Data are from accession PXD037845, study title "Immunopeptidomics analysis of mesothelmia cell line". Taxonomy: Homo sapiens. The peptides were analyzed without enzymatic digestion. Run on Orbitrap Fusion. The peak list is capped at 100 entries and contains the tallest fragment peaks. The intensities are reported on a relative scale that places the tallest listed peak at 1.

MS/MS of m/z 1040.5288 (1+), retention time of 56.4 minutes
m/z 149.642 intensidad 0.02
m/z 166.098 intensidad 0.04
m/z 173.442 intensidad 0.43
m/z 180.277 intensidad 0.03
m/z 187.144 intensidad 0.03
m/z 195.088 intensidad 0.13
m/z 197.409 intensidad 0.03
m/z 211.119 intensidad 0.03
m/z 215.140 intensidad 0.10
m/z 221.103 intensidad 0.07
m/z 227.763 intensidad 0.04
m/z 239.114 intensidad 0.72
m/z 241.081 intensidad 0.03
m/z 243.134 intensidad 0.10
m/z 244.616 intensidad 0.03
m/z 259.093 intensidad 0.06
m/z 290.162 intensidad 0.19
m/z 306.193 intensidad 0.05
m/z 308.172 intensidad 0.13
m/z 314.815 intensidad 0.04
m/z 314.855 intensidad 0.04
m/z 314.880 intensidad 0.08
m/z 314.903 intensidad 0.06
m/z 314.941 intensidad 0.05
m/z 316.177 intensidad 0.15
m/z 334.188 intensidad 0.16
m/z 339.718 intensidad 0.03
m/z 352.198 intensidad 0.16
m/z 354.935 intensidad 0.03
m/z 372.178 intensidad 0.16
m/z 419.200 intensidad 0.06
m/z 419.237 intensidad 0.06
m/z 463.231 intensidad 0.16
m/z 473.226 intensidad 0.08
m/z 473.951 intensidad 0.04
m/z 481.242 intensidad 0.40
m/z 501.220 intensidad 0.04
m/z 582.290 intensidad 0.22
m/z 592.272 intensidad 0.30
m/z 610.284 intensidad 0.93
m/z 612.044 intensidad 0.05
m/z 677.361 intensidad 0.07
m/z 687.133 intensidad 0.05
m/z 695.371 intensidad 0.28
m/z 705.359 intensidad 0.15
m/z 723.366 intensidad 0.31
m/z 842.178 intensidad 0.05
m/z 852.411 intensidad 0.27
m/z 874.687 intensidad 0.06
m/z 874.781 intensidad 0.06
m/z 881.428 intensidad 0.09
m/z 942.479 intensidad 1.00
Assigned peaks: 239.114 [b2], 352.198 [b3], 481.242 [b4], 610.284 [b5], 723.366 [b6], 852.411 [b7], 463.231 [b4-H2O], 592.272 [b5-H2O], 705.359 [b6-H2O], 211.119 [a2], 582.290 [a5], 695.371 [a6], 187.144 [int TI-CO], 215.140 [int TI], 241.081 [int EE-H2O], 243.134 [int IE], 259.093 [int EE], 372.178 [int IEE], 473.226 [int TIEE], 501.220 [int EEIE]
Match: HTIEEIEGL
How sure: 99%
PTMs: none; Elemental formula: C45H73N11O17; Calculated mass: 1039.5186 Da; Mass error: +2.8 ppm; Cleavages seen: 6 of 8; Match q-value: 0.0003; Taxon: Homo sapiens